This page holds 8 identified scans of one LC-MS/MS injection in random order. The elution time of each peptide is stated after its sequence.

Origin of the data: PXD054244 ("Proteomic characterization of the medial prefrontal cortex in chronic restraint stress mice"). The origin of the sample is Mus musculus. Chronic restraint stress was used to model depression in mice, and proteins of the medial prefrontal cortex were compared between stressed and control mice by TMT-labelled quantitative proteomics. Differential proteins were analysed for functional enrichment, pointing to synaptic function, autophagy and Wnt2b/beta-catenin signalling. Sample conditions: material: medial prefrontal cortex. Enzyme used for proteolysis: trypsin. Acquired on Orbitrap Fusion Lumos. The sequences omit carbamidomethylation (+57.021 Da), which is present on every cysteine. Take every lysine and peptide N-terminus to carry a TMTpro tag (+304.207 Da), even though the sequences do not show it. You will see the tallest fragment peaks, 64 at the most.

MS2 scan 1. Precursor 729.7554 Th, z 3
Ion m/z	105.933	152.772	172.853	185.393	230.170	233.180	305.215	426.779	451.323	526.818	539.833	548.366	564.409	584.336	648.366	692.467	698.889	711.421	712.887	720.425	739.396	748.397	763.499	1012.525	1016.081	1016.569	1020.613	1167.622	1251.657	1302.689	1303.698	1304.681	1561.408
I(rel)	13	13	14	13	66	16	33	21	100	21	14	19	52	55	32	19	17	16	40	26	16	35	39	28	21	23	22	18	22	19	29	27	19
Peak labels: 451.323 is y1 +K; 564.409 is y2 +L; 692.467 is y3 +Q; 763.499 is y4 +A; 1020.613 is y6 +QE; 426.779 is b2²⁺ +KD; 526.818 is b4²⁺ +AE; 584.336 is b5²⁺ +D; 648.366 is b6²⁺ +Q; 712.887 is b7²⁺ +E; 748.397 is b8²⁺ +A; 739.396 is b8-H2O²⁺; 305.215 is intact tag
Assignment: KDAEDQEAQLK
Estimated confidence: firm
RT: 26.0 min

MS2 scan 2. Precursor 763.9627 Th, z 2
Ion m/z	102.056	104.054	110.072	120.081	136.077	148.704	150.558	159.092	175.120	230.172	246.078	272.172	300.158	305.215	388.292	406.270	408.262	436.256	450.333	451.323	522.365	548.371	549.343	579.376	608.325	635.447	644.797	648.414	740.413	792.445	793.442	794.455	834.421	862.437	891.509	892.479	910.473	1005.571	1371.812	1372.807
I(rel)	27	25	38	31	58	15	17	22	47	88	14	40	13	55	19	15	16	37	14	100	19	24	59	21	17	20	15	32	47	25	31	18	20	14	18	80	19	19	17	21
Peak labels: 451.323 is y1 +K; 522.365 is y2 +A; 635.447 is y3 +I; 436.256 is b1 +M; 549.343 is b2 +L; 648.414 is b3 +V; 892.479 is b5 +ED; 1005.571 is b6 +I; 408.262 is a1; 300.158 is int. DIA; 102.056 is imm. E; 104.054 is imm. M; 305.215 is intact tag
Assignment: MLVEDIAK
Estimated confidence: firm
RT: 43.3 min

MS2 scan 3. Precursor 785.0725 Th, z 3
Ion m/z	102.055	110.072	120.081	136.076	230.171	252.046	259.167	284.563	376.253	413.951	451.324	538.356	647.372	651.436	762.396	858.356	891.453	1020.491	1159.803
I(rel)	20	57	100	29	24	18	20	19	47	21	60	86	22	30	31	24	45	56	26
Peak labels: 451.324 is y1 +K; 538.356 is y2 +S; 651.436 is y3 +L; 376.253 is b1 +A; 647.372 is b4 +PSS; 762.396 is b5 +D; 891.453 is b6 +E; 1020.491 is b7 +E; 102.055 is imm. E; 120.081 is imm. F
Assignment: APSSDEECFFDLLSK
Estimated confidence: firm
RT: 57.1 min

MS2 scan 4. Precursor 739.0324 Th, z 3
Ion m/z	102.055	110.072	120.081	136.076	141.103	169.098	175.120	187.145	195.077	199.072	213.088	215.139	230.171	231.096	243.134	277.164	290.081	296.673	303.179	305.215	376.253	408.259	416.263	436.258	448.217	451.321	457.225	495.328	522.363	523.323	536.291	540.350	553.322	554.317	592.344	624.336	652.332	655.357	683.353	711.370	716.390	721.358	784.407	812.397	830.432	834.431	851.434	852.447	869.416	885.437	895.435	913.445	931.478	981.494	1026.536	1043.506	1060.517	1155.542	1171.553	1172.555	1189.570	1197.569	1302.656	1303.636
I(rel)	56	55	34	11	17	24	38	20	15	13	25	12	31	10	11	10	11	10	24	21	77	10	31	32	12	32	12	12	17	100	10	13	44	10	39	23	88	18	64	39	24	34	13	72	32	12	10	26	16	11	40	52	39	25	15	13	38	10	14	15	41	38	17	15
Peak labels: 175.120 is y1 +R; 303.179 is y2 +Q; 416.263 is y3 +L; 553.322 is y4 +H; 277.164 is y4²⁺; 716.390 is y5 +Y; 830.432 is y6 +N; 931.478 is y7 +T; 1060.517 is y8 +E; 1189.570 is y9 +E; 1302.656 is y10 +L; 376.253 is b1 +A; 523.323 is b2 +F; 683.353 is b3 +C; 812.397 is b4 +E; 913.445 is b5 +T; 1026.536 is b6 +L; 536.291 is y4-NH3; 1043.506 is y8-NH3; 1171.553 is y9-H2O; 895.435 is b5-H2O; 495.328 is a2; 655.357 is a3; 784.407 is a4; 187.145 is int. TL-CO; 213.088 is int. ET-H2O; 215.139 is int. TL; 231.096 is int. ET; 243.134 is int. LE; 290.081 is int. CE; 102.055 is imm. E; 110.072 is imm. H; 120.081 is imm. F; 136.076 is imm. Y; 305.215 is intact tag; 1172.555 is y9-H2O iso1
Assignment: AFCETLEETNYHLQR
Estimated confidence: firm
RT: 38.8 min

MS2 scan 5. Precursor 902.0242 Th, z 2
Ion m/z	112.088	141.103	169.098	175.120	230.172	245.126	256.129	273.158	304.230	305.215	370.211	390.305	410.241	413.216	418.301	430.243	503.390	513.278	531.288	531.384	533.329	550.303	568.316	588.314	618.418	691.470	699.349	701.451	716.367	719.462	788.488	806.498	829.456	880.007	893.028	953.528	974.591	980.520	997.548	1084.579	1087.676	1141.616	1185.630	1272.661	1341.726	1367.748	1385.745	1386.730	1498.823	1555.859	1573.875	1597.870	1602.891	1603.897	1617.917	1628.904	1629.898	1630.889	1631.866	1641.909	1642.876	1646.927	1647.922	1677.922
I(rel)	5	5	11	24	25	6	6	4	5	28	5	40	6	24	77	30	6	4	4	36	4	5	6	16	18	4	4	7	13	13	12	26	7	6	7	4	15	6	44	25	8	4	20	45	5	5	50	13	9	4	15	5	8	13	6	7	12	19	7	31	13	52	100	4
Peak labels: 175.120 is y1 +R; 430.243 is y4 +PAS; 531.288 is y5 +T; 588.314 is y6 +G; 716.367 is y7 +Q; 829.456 is y8 +L; 997.548 is y10 +PA; 1084.579 is y11 +S; 1185.630 is y12 +T; 1272.661 is y13 +S; 1385.745 is y14 +L; 418.301 is b1 +L; 531.384 is b2 +L; 618.418 is b3 +S; 719.462 is b4 +T; 806.498 is b5 +S; 974.591 is b7 +PA; 1087.676 is b8 +L; 245.126 is y2-NH3; 413.216 is y4-NH3; 513.278 is y5-H2O; 699.349 is y7-NH3; 980.520 is y10-NH3; 701.451 is b4-H2O; 788.488 is b5-H2O; 390.305 is a1; 503.390 is a2; 691.470 is a4; 141.103 is int. PA-CO; 169.098 is int. PA; 256.129 is int. SPA; 370.211 is int. ALQG; 410.241 is int. PALQ; 112.088 is imm. R-NH3; 305.215 is intact tag
Assignment: LLSTSPALQGTPASR
Estimated confidence: firm
RT: 37.7 min

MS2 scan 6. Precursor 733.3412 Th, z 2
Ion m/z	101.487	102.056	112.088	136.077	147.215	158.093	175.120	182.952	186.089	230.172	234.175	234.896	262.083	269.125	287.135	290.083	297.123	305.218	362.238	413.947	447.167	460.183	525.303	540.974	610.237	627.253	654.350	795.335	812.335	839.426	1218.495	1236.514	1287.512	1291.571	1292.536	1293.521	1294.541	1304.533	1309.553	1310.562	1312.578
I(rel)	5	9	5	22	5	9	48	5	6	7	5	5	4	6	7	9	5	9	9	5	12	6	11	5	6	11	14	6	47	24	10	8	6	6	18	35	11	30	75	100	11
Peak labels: 175.120 is y1 +R; 627.253 is y4 +YCE; 812.335 is y6 +GQ; 362.238 is b1 +G; 525.303 is b2 +Y; 654.350 is b3 +E; 839.426 is b5 +GQ; 1291.571 is b8 +YCE; 158.093 is y1-NH3; 287.135 is y2-NH3; 447.167 is y3-NH3; 610.237 is y4-NH3; 102.056 is imm. E; 112.088 is imm. R-NH3; 136.077 is imm. Y; 305.218 is intact tag
Assignment: GYEGQYCER
Estimated confidence: firm
RT: 22.9 min

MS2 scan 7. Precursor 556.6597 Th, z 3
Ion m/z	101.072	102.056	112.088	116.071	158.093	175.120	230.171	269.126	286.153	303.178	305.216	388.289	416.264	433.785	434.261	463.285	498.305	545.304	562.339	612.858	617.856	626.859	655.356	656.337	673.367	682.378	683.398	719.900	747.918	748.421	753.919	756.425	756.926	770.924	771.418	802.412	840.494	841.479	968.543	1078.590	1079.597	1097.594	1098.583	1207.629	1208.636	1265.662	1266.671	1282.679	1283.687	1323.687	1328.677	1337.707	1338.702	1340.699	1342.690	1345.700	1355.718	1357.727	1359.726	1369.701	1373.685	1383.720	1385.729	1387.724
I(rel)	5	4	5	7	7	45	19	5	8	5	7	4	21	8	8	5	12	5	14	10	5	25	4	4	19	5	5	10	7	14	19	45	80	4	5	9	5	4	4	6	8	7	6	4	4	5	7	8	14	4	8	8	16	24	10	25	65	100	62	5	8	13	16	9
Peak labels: 175.120 is y1 +R; 303.178 is y2 +Q; 416.264 is y3 +L; 545.304 is y4 +E; 673.367 is y5 +Q; 802.412 is y6 +E; 617.856 is y7²⁺ +K; 434.261 is b1 +E; 433.785 is b2²⁺ +K; 498.305 is b3²⁺ +E; 562.339 is b4²⁺ +Q; 626.859 is b5²⁺ +E; 683.398 is b6²⁺ +L; 158.093 is y1-NH3; 286.153 is y2-NH3; 655.356 is y5-H2O; 656.337 is y5-NH3; 101.072 is imm. Q; 102.056 is imm. E; 112.088 is imm. R-NH3; 305.216 is intact tag
Assignment: EKEQELQR
Estimated confidence: firm
RT: 21.6 min

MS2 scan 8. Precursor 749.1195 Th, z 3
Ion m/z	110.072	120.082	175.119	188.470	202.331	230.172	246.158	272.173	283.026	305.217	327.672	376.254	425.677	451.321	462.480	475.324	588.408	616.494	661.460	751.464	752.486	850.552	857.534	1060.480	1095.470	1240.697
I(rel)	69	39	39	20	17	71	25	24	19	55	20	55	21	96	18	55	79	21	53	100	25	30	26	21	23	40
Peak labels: 451.321 is y1 +K; 376.254 is b1 +A; 475.324 is b2 +V; 588.408 is b3 +L; 751.464 is b4 +Y; 850.552 is b5 +V; 305.217 is intact tag
Assignment: AVLYVPGNDEKK
Estimated confidence: firm
RT: 34.0 min